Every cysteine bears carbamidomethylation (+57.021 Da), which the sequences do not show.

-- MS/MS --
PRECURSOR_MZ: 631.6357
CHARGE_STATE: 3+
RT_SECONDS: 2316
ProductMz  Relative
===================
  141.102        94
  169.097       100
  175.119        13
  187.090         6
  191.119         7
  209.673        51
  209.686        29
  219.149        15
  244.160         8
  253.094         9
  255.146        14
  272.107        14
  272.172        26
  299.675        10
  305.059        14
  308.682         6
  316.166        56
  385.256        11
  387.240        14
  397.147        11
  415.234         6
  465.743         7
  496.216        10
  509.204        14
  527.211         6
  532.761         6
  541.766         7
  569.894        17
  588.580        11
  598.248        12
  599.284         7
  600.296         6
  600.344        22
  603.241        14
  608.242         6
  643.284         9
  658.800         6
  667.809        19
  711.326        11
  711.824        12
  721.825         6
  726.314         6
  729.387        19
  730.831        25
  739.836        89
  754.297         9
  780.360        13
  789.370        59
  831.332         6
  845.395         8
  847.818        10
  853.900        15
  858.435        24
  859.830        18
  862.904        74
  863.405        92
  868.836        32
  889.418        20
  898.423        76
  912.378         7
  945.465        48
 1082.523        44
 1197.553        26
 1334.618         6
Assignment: PAFVGSHDHSEESQLPR
Reliability: 99%
Not ruled out: n/a
PTMs: none; Precursor error: +2.1 ppm; Bond coverage: 15 of 16; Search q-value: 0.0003; Protein: Dickkopf-related protein 3 (Dkk3, Q9QUN9); Neutral mass: 1891.885 Da
Peaks accounted for: 169.097 b(2), 141.102 a(2), 863.405 y(15)(2+) iso1, 739.836 y(13)(2+), 898.423 y(16)(2+), 862.904 y(15)(2+), 789.370 y(14)(2+), 316.166 b(3), 945.465 y(8), 1082.523 y(9), 272.172 y(2), 1197.553 y(10), 730.831 y(13)-H2O(2+), 858.435 y(7), 600.344 y(5), 889.418 y(16)-H2O(2+), 667.809 y(11)(2+), 729.387 y(6), 853.900 y(15)-H2O(2+), 387.240 a(4), 255.146 y(2)-NH3, 780.360 y(14)-H2O(2+), 175.119 y(1), 711.824 y(12)(2+) iso1, 397.147 internal-GSHD, 385.256 y(3), 711.326 y(12)(2+), 253.094 internal-HD, 599.284 y(10)(2+), 541.766 y(9)(2+), 1334.618 y(11), 658.800 y(11)-H2O(2+), 532.761 y(9)-H2O(2+), 415.234 b(4)

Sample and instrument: Species: Mus musculus. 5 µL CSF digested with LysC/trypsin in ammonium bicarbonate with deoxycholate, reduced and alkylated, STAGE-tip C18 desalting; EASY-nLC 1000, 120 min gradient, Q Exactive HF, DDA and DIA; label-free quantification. Conditions of this sample: material: cerebrospinal fluid. The protein sample was treated with trypsin for digestion. The fragmentation method was HCD, and the measurements were made on Q Exactive HF.